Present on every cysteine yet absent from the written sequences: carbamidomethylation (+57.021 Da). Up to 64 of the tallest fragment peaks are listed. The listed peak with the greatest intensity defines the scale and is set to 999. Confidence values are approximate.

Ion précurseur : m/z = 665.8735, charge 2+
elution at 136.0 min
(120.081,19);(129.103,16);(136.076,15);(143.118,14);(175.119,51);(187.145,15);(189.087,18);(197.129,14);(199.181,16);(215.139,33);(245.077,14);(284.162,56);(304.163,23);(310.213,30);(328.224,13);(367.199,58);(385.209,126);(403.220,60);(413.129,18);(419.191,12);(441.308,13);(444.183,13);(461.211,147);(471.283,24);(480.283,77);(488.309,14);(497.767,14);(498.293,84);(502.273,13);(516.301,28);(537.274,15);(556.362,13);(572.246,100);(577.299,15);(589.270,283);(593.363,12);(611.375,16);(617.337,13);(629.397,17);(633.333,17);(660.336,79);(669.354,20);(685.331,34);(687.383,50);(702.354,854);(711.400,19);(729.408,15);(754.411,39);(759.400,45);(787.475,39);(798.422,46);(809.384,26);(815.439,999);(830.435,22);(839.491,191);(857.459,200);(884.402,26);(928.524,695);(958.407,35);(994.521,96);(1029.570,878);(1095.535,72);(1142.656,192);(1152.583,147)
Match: STLTLILQGNDR
Estimated confidence: high, 99%
Runners-up: -
Formula: C56H99N17O20 | Monoisotopic mass: 1329.7252 Da | Share of listed intensity explained: 75% | Bond coverage: 8 of 11 | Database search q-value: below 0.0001 | Measured neutral mass: 1329.732 Da
Ion assignments: 175.119 -> y1 | 187.145 -> int(TL-CO) | 189.087 -> b2 | 197.129 -> int(TL-H2O) | 215.139 -> int(TL) | 284.162 -> b3-H2O | 310.213 -> int(LTL-H2O) | 328.224 -> int(LTL) | 385.209 -> b4-H2O | 403.220 -> b4 | 441.308 -> int(LTLI) | 444.183 -> y4-NH3 | 461.211 -> y4 | 488.309 -> a5 | 498.293 -> b5-H2O | 516.301 -> b5 | 572.246 -> y5-NH3 | 589.270 -> y5 | 611.375 -> b6-H2O | 685.331 -> y6-NH3 | 702.354 -> y6 | 815.439 -> y7 | 928.524 -> y8 | 1029.570 -> y9 | 1142.656 -> y10

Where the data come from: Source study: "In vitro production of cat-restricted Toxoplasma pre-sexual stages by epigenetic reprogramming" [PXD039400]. Species listed for the study: Homo sapiens and Toxoplasma gondii RH. Sample details: strain: RH AP2XII-1 mAID / AP2XI-2 mAID; material: infected human foreskin fibroblast cells; genotype: AP2XII-1 and AP2XI-2 conditional double knockdown (auxin-inducible degron); treatment: indole-3-acetic acid (AP2 depletion); time: 48 h; medium: DMEM with 10% fetal bovine serum. Protease: trypsin. The instrument in this experiment was Q Exactive HF.